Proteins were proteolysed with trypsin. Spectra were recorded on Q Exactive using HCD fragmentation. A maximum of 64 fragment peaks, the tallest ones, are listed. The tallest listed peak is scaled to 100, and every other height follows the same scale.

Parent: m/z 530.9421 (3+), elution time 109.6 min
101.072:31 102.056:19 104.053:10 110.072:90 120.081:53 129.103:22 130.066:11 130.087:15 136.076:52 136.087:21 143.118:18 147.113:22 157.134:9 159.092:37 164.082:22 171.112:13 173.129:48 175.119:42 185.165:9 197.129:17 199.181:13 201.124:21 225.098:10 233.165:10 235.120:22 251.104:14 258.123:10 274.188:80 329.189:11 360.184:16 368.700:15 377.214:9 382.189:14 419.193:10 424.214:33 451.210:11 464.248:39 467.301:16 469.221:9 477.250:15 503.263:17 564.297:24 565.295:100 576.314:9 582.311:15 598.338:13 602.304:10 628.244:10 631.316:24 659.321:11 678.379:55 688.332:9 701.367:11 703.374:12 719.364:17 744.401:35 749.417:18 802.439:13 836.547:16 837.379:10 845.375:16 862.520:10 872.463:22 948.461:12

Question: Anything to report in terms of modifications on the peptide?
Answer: The answer is yes: an acetaldehyde adduct on the N-terminus.

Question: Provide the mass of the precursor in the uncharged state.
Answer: With 1.00728 as the proton mass, (m/z − 1.00728) × 3 = 1589.804 Da.

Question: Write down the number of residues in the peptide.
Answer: The peptide has 13 residues.

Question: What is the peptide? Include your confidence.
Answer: [Delta:H(2)C(2)]-HAFSLHQLQNDVR
Confidence in the match: 85%
Alternatives: none found

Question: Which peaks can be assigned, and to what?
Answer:
mz,ion
101.072,immonium Q
110.072,immonium H
120.081,immonium F
136.087,a1
164.082,b1
173.129,internal-SL-CO
175.119,y1
201.124,internal-SL
235.120,b2
274.188,y2
360.184,b6++
382.189,b3
424.214,b7++
451.210,b4-H2O
469.221,b4
503.263,y4
564.297,b5-H2O
582.311,b5
631.316,y5
659.321,b11++
719.364,b6
744.401,y6
872.463,y7

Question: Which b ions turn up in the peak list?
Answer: b1, b2, b3, b4, b5, b6, b7 and b11.

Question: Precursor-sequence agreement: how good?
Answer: Compared with the calculated m/z (530.9427), the error amounts to -1.1 ppm.